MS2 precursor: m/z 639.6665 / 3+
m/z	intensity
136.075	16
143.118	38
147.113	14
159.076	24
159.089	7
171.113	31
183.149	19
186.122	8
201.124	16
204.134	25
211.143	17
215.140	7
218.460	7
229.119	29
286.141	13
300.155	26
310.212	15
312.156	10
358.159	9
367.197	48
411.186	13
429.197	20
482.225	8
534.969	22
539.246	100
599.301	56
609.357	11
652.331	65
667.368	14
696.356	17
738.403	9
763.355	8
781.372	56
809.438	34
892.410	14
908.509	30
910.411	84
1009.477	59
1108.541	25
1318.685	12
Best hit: AVELE[Carbamidomethyl]PLVVEELGDYGK
Confidence: 70%
Other candidates: n/a
Measured neutral mass: 1915.978 Da
Peaks accounted for: 539.246: y5; 910.411: y8; 652.331: y6; 1009.477: y9; 599.301: b5; 781.372: y7; 367.197: y3; 143.118: a2; 809.438: b7; 171.113: b2; 908.509: b8; 229.119: int. VE; 300.155: b3; 204.134: y2; 1108.541: y10; 429.197: int. ELE[Carbamidomethyl]; 183.149: int. PL-CO; 211.143: int. PL; 696.356: b6; 201.124: int. VE-CO; 136.075: immonium Y; 310.212: int. PLV; 147.113: y1; 667.368: int. PLVVEE; 892.410: y8-H2O; 411.186: int. ELE[Carbamidomethyl]-H2O; 286.141: int. LGD; 1318.685: y12; 358.159: int. VEE; 482.225: y4; 763.355: y7-H2O; 186.122: y2-H2O

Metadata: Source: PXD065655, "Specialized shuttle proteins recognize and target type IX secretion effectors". Sample: Flavobacterium johnsoniae. Sample conditions: strain: CJ1827 (streptomycin-resistant derivative of ATCC 17061); material: cell lysate; medium: Casitone Yeast Extract (CYE); extract: anti-GFP co-immunoprecipitation after DSSO cross-linking. The peptides result from digestion with trypsin. Acquisition was done on Q Exactive Plus. Charge deconvolution was applied to those fragments whose charge was readable.